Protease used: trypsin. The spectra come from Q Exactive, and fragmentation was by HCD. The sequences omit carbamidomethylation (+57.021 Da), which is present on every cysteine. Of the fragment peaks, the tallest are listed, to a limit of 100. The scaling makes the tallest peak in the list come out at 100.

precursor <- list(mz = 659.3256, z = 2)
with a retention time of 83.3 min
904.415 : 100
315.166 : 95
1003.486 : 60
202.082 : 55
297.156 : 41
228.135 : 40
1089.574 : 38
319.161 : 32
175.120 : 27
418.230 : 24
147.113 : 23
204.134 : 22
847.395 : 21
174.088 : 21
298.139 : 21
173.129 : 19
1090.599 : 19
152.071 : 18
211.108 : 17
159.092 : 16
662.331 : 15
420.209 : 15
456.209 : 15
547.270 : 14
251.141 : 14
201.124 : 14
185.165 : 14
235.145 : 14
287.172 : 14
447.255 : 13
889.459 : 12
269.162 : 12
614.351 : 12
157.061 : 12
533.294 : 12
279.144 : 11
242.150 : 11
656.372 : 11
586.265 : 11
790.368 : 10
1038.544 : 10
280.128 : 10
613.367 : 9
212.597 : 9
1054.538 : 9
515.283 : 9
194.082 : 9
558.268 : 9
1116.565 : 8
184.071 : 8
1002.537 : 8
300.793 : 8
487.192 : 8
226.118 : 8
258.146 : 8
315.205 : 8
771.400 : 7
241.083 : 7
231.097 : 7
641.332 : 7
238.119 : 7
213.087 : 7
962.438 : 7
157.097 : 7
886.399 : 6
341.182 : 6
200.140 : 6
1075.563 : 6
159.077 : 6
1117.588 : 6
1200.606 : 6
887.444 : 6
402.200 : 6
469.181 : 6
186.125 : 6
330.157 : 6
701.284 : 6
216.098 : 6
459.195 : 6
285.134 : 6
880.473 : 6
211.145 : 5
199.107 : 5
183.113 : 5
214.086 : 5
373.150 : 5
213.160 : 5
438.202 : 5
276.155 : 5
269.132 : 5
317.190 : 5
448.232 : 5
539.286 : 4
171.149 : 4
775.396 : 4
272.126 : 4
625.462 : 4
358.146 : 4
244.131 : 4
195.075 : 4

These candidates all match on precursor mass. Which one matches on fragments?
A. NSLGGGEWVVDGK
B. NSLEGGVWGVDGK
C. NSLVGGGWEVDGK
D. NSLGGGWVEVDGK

C: NSLVGGGWEVDGK. Tally of matched b and y ions: 9 for A, 8 for B, 12 for C and 10 for D.

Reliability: firm, 99%
Matched peaks: y1 (147.113) | int. VG (157.097) | imm W (159.092) | int. SL-CO (173.129) | a2 (174.088) | int. SL-H2O (183.113) | b2-H2O (184.071) | int. LV-CO (185.165) | y2-H2O (186.125) | int. SL (201.124) | b2 (202.082) | y2 (204.134) | int. LV (213.160) | int. VDG (272.126) | a3 (287.172) | b3-H2O (297.156) | b3-NH3 (298.139) | b3 (315.166) | y3 (319.161) | int. GWE (373.150) | y4 (418.230) | y5 (547.270) | y7 (790.368) | y8 (847.395) | y9-H2O (886.399) | y9 (904.415) | y10 (1003.486) | y11 (1116.565)